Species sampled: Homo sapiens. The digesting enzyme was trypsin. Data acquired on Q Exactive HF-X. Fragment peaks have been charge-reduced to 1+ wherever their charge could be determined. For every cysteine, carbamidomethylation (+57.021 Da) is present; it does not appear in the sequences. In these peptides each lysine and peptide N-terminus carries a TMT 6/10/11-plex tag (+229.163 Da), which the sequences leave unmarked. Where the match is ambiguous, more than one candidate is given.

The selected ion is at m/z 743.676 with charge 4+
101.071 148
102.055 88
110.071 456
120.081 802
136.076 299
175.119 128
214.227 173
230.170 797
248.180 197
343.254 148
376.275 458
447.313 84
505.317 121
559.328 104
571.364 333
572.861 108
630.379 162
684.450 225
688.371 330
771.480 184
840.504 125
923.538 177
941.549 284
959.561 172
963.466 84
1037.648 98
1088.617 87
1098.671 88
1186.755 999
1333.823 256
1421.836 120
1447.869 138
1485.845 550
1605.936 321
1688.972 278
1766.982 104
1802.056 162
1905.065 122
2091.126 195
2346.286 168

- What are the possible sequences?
  ILDLSSTFLM[Oxidation]GTNFPNKIEK
Confidence in the match: 0.99
Also possible: none close

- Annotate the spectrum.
  1186.755 [y6], 120.081 [F immonium], 230.170 [cleaved tag], 376.275 [y1], 571.364 [b3], 1605.936 [y10], 941.549 [b7-H2O], 1688.972 [y11-CH4SO], 1333.823 [y7], 684.450 [b4], 771.480 [b5], 959.561 [b7], 1802.056 [y12-CH4SO], 343.254 [b1], 1447.869 [y8], 840.504 [b6-H2O], 505.317 [y2], 102.055 [E immonium], 1088.617 [b8-H2O]

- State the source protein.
  Mitochondrial intermediate peptidase (MIPEP, Q99797), residues 212 to 231.

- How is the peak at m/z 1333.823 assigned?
  mz=1333.823; ion=y7; description=the last 7 residues (FPNKIEK), charge 1+

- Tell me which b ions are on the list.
  b1, b3, b4, b5 and b7.